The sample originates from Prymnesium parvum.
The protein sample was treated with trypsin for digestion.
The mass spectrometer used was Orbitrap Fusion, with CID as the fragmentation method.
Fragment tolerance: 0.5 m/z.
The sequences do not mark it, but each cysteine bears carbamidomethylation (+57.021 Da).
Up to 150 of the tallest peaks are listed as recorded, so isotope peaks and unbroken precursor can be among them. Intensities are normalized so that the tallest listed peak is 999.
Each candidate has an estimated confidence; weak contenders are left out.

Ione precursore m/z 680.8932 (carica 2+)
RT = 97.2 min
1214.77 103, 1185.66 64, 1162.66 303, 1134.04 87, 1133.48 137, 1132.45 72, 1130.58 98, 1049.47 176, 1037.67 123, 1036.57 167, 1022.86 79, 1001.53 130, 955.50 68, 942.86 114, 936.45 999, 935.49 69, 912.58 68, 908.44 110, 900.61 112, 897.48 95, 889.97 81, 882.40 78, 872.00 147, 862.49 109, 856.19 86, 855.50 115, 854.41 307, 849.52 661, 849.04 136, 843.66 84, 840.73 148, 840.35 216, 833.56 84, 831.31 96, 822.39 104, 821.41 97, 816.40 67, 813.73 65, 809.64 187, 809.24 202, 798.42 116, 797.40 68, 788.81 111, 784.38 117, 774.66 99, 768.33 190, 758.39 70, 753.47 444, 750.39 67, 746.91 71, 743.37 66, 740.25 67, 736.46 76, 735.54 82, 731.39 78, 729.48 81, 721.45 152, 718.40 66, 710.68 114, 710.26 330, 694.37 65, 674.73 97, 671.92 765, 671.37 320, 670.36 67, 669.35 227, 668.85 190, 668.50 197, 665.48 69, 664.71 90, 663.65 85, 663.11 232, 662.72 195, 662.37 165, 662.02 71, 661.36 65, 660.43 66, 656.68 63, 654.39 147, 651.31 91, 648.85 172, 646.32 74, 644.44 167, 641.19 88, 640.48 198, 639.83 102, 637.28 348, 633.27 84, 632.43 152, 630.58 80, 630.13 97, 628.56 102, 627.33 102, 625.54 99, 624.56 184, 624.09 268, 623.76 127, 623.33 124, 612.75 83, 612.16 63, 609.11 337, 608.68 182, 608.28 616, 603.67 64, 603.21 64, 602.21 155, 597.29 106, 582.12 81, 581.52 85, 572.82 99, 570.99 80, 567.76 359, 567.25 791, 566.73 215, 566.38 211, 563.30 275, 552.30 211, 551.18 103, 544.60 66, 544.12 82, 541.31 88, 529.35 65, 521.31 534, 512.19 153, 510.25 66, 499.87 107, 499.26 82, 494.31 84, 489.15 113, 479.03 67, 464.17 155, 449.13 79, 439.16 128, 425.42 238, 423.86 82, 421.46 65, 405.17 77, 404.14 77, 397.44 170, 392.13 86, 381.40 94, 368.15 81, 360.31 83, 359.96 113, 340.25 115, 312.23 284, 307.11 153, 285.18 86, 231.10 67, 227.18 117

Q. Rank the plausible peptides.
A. VVLLSGALSTLCK, 0.99

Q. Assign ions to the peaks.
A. 307.11 -> y2, 312.23 -> b3, 425.42 -> b4 or y8^2+, 494.31 -> b5-H2O, 521.31 -> y4, 608.28 -> y5, 640.48 -> b7, 671.92 -> precursor-H2O^2+, 721.45 -> y6, 753.47 -> b8, 849.52 -> y8, 936.45 -> y9, 1162.66 -> y11, 1214.77 -> b12

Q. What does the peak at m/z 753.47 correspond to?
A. What appears at m/z 753.47 is b8, namely the first 8 residues (VVLLSGAL), charge 1+.

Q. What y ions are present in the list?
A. y2, y4, y5, y6, y8, y9 and y11.

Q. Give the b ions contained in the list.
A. b3, b7, b8 and b12.

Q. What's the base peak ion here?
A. The signal at m/z 936.45 is annotated y9: the last 9 residues (SGALSTLCK), charge 1+.